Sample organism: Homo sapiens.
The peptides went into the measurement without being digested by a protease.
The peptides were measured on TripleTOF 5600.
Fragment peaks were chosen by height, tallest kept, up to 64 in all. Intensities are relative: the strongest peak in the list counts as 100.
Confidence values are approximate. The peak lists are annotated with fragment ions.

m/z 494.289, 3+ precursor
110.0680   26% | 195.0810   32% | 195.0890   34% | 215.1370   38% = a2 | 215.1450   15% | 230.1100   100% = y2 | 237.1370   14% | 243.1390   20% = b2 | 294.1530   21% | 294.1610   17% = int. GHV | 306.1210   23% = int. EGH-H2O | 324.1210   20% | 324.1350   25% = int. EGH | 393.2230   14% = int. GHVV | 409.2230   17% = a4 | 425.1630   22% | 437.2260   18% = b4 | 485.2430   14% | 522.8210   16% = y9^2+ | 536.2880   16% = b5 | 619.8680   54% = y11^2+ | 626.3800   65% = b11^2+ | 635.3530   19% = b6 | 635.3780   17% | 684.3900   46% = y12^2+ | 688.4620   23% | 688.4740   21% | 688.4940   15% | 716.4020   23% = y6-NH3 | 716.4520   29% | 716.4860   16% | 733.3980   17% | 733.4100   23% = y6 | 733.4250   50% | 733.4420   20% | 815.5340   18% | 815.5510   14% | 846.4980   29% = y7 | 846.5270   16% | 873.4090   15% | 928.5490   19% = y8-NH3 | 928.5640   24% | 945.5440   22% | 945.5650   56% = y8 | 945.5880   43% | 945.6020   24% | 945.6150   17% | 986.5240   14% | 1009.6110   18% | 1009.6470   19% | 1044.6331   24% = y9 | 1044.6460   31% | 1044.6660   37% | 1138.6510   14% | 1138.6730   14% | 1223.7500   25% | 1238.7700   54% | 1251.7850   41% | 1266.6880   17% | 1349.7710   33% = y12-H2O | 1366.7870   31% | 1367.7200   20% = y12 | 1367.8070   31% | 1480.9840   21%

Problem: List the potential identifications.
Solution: IEGHVVIPRIHPN
Reliability: 99%

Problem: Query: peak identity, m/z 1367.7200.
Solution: Peak m/z 1367.7200 -> y12: the last 12 residues (EGHVVIPRIHPN), charge 1+.

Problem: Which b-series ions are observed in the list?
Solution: b2, b4, b5, b6 and b11.

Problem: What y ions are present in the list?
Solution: y2, y6, y7, y8, y9, y11 and y12.